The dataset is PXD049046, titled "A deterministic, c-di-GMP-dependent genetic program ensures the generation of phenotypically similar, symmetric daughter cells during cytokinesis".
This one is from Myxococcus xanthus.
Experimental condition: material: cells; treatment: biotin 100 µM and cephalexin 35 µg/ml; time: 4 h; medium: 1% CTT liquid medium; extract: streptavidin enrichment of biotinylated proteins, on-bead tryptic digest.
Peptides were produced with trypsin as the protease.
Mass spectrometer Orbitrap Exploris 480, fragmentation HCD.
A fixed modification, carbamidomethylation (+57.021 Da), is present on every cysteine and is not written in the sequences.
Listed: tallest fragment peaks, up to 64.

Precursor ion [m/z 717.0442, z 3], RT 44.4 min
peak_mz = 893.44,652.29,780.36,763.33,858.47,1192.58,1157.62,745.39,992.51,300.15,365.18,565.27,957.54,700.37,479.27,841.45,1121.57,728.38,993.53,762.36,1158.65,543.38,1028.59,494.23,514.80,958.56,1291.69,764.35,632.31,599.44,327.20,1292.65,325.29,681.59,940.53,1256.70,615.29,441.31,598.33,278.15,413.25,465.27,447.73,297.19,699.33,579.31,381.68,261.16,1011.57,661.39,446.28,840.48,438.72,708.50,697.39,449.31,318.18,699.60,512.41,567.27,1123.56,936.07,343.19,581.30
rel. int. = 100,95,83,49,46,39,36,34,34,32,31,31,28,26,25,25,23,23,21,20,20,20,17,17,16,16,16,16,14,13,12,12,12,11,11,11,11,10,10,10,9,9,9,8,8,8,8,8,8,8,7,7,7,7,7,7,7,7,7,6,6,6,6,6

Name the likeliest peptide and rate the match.
LFGANELIVAEVLQSAESMK, 99%

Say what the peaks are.
893.44 y8
652.29 y6
780.36 y7
763.33 y7-NH3
858.47 b8
1192.58 y11
1157.62 b11
745.39 b7
992.51 y9
300.15 int. VAE
365.18 y3
565.27 y5
957.54 b9
841.45 b8-NH3
1121.57 y10
762.36 y7-H2O
1028.59 b10
494.23 y4
632.31 b6
940.53 b9-NH3
1256.70 b12
615.29 b6-NH3
278.15 y2
381.68 y7-H2O++
261.16 b2
840.48 b8-H2O
318.18 b3

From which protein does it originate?
Methionine synthase (BHS09_09380, A0AAE6FXW4), residues 689 to 708 (not unique: other genes encoding it, 1).

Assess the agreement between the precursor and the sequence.
The mass error is -1.3 ppm, as the calculated m/z is 717.0452.